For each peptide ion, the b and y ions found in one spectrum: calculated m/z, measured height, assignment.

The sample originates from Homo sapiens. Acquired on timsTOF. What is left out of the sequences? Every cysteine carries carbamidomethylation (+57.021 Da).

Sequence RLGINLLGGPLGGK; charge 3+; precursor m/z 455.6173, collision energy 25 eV
261.156 69 y3
440.298 45 b4
471.293 100 y5
528.314 31 y6
554.341 74 b5
585.336 41 y7
667.425 49 b6
698.420 56 y8

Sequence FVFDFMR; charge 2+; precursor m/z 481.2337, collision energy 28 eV
306.159 56 y2
453.228 38 y3
568.255 53 y4
715.323 100 y5
814.392 20 y6

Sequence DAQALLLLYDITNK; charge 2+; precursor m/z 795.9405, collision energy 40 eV
261.156 40 y2
315.130 60 b3
362.203 14 y3
386.167 100 b4
475.287 12 y4
499.251 37 b5
590.314 36 y5
612.335 61 b6
725.419 31 b7
753.378 93 y6
838.503 31 b8
866.462 38 y7
979.546 57 y8
1001.567 14 b9
1092.630 30 y9
1205.714 16 y10
1276.751 13 y11

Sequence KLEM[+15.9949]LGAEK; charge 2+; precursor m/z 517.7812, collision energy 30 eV
276.155 45 y2
371.229 87 b3
517.298 82 y5
518.264 63 b4
664.333 28 y6
759.407 86 b7
793.376 34 y7
888.450 39 b8
906.460 100 y8

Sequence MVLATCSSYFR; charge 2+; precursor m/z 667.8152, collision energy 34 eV
344.200 88 b3
485.251 65 y3
516.285 79 b5
659.315 65 y5
819.345 40 y6
920.393 100 y7
991.430 33 y8
1104.514 94 y9

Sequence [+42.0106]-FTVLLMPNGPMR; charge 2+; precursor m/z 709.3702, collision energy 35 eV
291.134 24 b2
390.202 34 b3
503.286 42 b4
616.370 25 b5
671.329 92 y6
802.370 58 y7
915.454 23 y8
1028.538 100 y9
1127.606 59 y10

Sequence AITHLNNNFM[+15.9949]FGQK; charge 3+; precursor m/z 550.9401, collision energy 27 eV
275.171 61 y2
332.193 58 y3
382.706 85 b7^2
387.186 99 y6^2
423.235 56 b4
439.728 100 b8^2
479.261 40 y4
513.262 60 b9^2
536.319 77 b5
626.297 43 y5
650.362 75 b6
733.846 78 y12^2
764.405 90 b7
773.365 93 y6
790.388 61 y13^2
878.448 70 b8
887.408 28 y7
1001.451 24 y8
1025.516 52 b9
1228.578 20 y10

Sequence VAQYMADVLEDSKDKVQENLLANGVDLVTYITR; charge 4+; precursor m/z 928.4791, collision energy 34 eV
276.167 54 y2
299.171 28 b3
389.251 26 y3
433.261 88 y7^2
462.235 48 b4
552.314 74 y4
568.819 39 y10^2
593.275 48 b5
625.841 52 y11^2
653.362 100 y5
661.359 32 y12^2
752.430 32 y6
865.514 37 y7
878.408 69 b8
980.541 33 y8
991.492 35 b9
1079.609 58 y9
1082.515 60 b19^2
1136.631 29 y10
1195.599 43 b21^2
1231.118 43 b22^2
1288.139 51 b23^2
1316.650 74 b24^2
1366.184 35 b25^2
1423.698 40 b26^2
1434.795 29 y13
1480.240 43 b27^2

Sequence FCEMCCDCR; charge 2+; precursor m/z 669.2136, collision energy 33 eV
308.106 82 b2
335.150 24 y2
437.149 100 b3
450.177 29 y3
568.189 34 b4
610.207 48 y4
770.238 63 y5
901.278 65 y6
1003.278 55 b7
1030.321 54 y7
1190.352 70 y8

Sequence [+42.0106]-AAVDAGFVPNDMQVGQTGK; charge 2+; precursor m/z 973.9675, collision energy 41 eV
470.225 69 b5
490.262 41 y5
527.246 93 b6
674.314 100 b7
773.383 40 b8
1174.552 74 y11
1273.620 31 y12
1663.774 56 y16